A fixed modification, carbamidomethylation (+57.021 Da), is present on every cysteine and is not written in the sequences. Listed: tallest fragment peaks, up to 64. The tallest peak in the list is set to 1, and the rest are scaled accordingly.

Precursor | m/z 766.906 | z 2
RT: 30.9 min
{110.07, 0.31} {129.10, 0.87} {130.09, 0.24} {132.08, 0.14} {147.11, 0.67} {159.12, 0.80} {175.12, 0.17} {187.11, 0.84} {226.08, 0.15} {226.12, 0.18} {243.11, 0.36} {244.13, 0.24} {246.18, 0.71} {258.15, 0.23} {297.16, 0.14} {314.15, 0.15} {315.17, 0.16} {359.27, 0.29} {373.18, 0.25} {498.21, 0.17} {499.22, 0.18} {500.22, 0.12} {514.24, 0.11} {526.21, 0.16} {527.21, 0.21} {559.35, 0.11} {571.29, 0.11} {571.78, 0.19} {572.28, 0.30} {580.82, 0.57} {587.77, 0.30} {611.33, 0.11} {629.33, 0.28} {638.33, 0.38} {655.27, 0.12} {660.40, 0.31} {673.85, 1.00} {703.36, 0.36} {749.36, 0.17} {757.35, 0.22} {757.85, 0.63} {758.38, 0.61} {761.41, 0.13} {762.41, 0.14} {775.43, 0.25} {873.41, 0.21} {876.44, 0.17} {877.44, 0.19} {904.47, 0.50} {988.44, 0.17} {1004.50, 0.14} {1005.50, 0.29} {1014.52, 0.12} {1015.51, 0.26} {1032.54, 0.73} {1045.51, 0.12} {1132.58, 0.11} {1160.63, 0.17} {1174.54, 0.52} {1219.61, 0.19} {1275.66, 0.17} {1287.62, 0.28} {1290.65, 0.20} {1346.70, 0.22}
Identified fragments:
y1 147.11
y2 246.18
y3 359.27
y5 559.35
y6 660.40
y7 775.43
y8 904.47
y9 1032.54
y10 1160.63
y10++ 580.82
y11 1275.66
y11++ 638.33
y12 1346.70
y12++ 673.85
b2 187.11
b3 258.15
b4 373.18
b6 629.33
b7 758.38
b8 873.41
b11 1174.54
b11++ 587.77
b12 1287.62
y1-H2O 129.10
y1-NH3 130.09
y9-H2O 1014.52
y9-NH3 1015.51
b6-H2O 611.33
b10-H2O++ 514.24
a2 159.12
internal DK 244.13
internal ADK 315.17
Rank 1: SVADKQEDTAEIVK (secure)
Modifications: none
Elemental formula: C64H109N17O26
Calculated monoisotopic mass: 1531.7730 Da
Share of listed intensity explained: 66%
Bond coverage: 11 of 13
Organism: Carnobacterium maltaromaticum

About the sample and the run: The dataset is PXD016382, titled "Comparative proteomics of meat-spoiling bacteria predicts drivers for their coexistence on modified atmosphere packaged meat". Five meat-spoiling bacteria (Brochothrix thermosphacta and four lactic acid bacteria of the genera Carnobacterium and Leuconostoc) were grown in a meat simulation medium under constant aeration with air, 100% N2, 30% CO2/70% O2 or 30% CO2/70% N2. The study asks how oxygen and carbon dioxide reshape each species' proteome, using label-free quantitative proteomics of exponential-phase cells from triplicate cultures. Protease for the digest: trypsin. Note that the data were acquired on Q Exactive HF-X with HCD fragmentation.